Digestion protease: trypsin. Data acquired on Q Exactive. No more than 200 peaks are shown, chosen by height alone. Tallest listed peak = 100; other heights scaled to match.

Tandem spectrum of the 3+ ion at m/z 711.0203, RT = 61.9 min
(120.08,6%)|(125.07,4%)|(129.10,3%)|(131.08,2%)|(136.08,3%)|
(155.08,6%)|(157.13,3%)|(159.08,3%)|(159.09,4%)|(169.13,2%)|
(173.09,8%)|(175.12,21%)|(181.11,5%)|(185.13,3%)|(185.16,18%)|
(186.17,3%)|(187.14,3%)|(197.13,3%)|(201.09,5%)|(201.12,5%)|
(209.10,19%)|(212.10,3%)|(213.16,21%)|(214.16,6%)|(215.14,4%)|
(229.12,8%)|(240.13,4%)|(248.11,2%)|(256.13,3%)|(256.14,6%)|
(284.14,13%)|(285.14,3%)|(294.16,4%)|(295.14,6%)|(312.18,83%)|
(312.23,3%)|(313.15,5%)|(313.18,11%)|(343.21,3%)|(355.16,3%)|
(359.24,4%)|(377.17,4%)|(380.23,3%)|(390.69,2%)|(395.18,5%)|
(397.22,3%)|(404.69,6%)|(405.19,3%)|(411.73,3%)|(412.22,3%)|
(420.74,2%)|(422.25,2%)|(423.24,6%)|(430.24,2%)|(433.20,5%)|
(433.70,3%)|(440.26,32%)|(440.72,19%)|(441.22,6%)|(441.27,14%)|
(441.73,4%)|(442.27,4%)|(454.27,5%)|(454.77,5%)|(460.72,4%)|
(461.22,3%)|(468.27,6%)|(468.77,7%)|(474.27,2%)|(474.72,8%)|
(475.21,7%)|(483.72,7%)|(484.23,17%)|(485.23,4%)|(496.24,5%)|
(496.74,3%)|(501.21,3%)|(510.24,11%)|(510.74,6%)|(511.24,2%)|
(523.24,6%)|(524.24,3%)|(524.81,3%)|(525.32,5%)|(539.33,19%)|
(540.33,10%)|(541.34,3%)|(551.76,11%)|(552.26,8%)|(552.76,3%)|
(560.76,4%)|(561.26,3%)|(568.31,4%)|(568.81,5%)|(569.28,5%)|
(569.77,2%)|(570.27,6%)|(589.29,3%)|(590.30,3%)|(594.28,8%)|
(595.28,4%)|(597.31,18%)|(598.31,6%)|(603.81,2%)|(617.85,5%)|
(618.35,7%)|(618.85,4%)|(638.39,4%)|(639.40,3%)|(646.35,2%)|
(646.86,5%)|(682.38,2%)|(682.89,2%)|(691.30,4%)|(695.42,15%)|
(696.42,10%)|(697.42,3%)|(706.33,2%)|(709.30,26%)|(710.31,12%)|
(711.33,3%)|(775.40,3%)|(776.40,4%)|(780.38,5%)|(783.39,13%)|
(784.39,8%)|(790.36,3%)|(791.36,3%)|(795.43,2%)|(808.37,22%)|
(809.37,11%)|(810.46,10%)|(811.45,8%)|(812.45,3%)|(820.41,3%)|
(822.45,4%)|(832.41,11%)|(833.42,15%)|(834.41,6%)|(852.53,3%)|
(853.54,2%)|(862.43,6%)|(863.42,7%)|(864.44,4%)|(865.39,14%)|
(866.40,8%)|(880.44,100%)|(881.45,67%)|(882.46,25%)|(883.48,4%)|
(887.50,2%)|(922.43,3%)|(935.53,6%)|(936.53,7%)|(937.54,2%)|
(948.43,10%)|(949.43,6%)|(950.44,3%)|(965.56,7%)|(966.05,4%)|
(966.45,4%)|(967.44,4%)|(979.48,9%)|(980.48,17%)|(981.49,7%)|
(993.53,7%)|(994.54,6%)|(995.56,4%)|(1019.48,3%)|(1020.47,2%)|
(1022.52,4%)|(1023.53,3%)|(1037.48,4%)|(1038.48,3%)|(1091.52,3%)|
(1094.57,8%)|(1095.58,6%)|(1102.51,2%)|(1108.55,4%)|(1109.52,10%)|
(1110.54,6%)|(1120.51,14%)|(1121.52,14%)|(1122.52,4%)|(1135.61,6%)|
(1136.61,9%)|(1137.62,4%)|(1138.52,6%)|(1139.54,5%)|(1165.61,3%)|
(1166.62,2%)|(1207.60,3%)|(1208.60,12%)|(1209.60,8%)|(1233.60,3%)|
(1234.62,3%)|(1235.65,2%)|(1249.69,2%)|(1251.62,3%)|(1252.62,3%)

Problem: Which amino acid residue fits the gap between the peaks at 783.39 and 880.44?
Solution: Measured gap 97.05 versus residue mass 97.05: a match to proline (P).

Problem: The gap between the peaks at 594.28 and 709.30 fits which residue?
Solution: Spacing 115.02 -> aspartate (D), residue mass 115.03.

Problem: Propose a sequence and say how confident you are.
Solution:
  HAWQADVGTATLPWLGDHR	0.99

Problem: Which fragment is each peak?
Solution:
int. GT-28 131.08
int. TA-18 155.08
int. GT 159.08
W immonium 159.09
int. TA 173.09
y1 175.12
a2 181.11
int. TL-28 187.14
int. TL-18 197.13
b2 209.10
int. TL 215.14
int. PW-28 256.14
int. PW 284.14
int. PW+i 285.14
y2-18 294.16
y2 312.18
y2+i 313.18
b6(2+) 355.16
b3-18 377.17
b3 395.18
int. LPW 397.22
b7(2+) 404.69
b7(2+)+i 405.19
b8(2+) 433.20
b8(2+)+i 433.70
y7(2+) 440.72
y7(2+)+i 441.22
y7(2+)+2i 441.73
b9-18(2+) 474.72
b9-17(2+) 475.21
b9(2+) 483.72
y4 484.23
y4+i 485.23
int. WQAD 501.21
b10-18(2+) 510.24
b10-18(2+)+i 510.74
b10-18(2+)+2i 511.24
b4 523.24
b4+i 524.24
int. PWLGD 569.28
b11(2+) 569.77
b5 594.28
b5+i 595.28
y5 597.31
y5+i 598.31
b6-18 691.30
int. PWLGDH 706.33
b6 709.30
b6+i 710.31
a7 780.38
y6 783.39
y6+i 784.39
b7-18 790.36
b7-18+i 791.36
b7 808.37
b7+i 809.37
y7-18 862.43
b8 865.39
b8+i 866.40
y7 880.44
y7+i 881.45
y7+2i 882.46
b9-18 948.43
b9-18+i 949.43
b9-18+2i 950.44
b9 966.45
b9+i 967.44
y8 993.53
y8+i 994.54
y8+2i 995.56
b10-18 1019.48
b10-18+i 1020.47
b10 1037.48
b10+i 1038.48
y9 1094.57
y9+i 1095.58
a11 1110.54
b11-18 1120.51
b11-18+i 1121.52
b11-18+2i 1122.52
b11 1138.52
b11+i 1139.54
y10 1165.61
y10+i 1166.62
b12-18 1233.60
b12-18+i 1234.62
b12 1251.62
b12+i 1252.62

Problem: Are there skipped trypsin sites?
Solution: Missed cleavages: none.

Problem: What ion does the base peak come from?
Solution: m/z 880.44 is due to y7, that is, the last 7 residues (PWLGDHR), charge 1+.